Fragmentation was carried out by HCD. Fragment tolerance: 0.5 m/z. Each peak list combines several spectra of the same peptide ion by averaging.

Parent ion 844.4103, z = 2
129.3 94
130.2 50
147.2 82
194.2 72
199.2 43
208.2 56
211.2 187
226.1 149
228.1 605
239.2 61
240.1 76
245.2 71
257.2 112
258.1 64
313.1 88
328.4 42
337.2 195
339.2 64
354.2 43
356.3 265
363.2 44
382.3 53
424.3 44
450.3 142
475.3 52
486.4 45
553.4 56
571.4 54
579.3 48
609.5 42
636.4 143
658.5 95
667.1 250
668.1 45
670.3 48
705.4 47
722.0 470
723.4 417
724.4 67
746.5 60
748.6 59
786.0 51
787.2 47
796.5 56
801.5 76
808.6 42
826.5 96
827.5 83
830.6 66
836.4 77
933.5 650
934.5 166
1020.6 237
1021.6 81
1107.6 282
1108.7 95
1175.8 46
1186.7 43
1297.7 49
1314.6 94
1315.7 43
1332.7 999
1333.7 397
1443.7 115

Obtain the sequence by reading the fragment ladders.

Precursor m/z = 844.4103, charge = 2+, neutral mass = 1686.806 Da.

From a start of water plus a proton (19.018), the y ions read from the C-terminal end:
y1 147.2: +128.2 = K/Q
y3 363.2: +216.0 = a gap consistent with C + L/I, or D + T, or E + S
y4 450.3: +87.1 = S
y5 579.3: +129.0 = E
y6 636.4: +57.1 = G
y7 723.4: +87.0 = S
y8 836.4: +113.0 = L/I
y9 933.5: +97.1 = P
y10 1020.6: +87.1 = S
y11 1107.6: +87.0 = S
y13 1332.7: +225.1 = a gap consistent with K/Q + P
MH+ - last y ion: 355.1 = a gap that this step does not resolve

b-ion series, N-terminus onward, starting at 1.007 (a proton):
b2 228.1: +227.1 = a gap consistent with A + R, or K/Q + V, or L/I + N
b3 356.3: +128.2 = K/Q

What the steps support is [gap 227.1](K/Q)[gap 225.1]SSPLSGES[gap 216.0](K/Q); they leave the rest open. Any L could be I.

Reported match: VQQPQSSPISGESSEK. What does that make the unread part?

227.1: VQ, 227.127 by calculation
225.1: PQ, 225.111 by calculation
216.0: SE, 216.075 by calculation
Its calculated mass is 1686.806 Da, and the precursor gives 1686.806.

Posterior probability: 99%
Peak assignments: 129.3 -> y1-H2O, 147.2 -> y1, 211.2 -> b2-NH3, 228.1 -> b2, 328.4 -> a3, 339.2 -> b3-NH3, 356.3 -> b3, 363.2 -> y3, 450.3 -> y4, 553.4 -> a5, 579.3 -> y5, 636.4 -> y6, 667.1 -> y13^2+, 705.4 -> y7-H2O, 722.0 -> y14-H2O^2+, 723.4 -> y7, 724.4 -> y7 13C, 786.0 -> y15-H2O^2+, 836.4 -> y8, 933.5 -> y9, 934.5 -> y9 13C, 1020.6 -> y10, 1021.6 -> y10 13C, 1107.6 -> y11, 1108.7 -> y11 13C, 1297.7 -> a13, 1314.6 -> y13-H2O, 1332.7 -> y13, 1333.7 -> y13 13C, 1443.7 -> y14-NH3